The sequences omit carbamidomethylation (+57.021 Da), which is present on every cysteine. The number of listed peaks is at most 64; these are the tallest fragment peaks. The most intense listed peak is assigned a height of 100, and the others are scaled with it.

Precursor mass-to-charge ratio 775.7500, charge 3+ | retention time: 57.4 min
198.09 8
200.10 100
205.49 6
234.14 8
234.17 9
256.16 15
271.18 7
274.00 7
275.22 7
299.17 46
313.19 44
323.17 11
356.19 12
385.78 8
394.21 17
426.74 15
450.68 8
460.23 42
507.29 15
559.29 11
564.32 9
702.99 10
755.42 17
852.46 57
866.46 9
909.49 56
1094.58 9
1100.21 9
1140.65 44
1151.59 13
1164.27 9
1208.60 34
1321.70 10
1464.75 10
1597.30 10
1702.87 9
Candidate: (carb)-GVVGPGPAAIAALGGGGAGPPVVGGGGGR
Confidence: strong
Mods: carbamylation on the N-terminus
Cleavages seen: 12 of 28
Measured neutral mass: 2324.228 Da
Explained peaks: 460.23 (y6) | 559.29 (y7 +V) | 755.42 (y9 +PV) | 852.46 (y10 +P) | 426.74 (y10++) | 909.49 (y11 +G) | 1094.58 (y14 +GGA) | 1151.59 (y15 +G) | 1208.60 (y16 +G) | 1321.70 (y17 +L) | 200.10 (b2 +(carb)-GV) | 299.17 (b3 +V) | 356.19 (b4 +G) | 271.18 (a3) | 256.16 (int. VVG) | 313.19 (int. AALG) | 323.17 (int. PGPA) | 394.21 (int. PGPAA) | 507.29 (int. PGPAAI)

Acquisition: The biological source of the sample is Homo sapiens. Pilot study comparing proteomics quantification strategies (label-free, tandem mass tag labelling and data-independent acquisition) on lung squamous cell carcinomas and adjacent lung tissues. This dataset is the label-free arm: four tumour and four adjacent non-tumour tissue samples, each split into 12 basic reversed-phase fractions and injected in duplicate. Experimental condition: material: lung tissue; clinical group: lung squamous cell carcinoma tumor; method: label-free LC-MS/MS, Q Exactive, basic reversed-phase fractionation; fraction: bRPLC fraction 11. The proteins were cleaved with trypsin. Ion dissociation was performed by HCD.